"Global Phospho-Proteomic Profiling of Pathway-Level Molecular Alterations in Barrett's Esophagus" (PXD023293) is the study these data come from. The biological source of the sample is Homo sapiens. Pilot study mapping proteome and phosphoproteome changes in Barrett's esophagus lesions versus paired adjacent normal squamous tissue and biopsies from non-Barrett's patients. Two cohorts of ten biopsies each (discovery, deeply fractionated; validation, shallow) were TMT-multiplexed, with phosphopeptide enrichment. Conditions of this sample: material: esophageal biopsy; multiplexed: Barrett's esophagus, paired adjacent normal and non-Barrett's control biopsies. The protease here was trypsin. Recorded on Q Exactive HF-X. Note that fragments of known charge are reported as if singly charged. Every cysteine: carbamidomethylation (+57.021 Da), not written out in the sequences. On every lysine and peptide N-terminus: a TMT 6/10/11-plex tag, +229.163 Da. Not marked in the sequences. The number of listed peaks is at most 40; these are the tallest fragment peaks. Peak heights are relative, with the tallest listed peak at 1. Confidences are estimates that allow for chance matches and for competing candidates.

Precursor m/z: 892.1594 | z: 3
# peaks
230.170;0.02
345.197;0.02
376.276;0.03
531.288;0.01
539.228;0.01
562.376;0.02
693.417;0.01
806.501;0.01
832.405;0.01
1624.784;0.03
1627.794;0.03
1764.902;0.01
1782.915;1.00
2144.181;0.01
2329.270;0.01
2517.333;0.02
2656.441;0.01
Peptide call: DPENFPFVVLGNKIDLENR - 0.60; or other - 0.40
Ion assignments: 230.170 [intact tag], 345.197 [b1], 2144.181 [b15], 531.288 [y4], 832.405 [b5]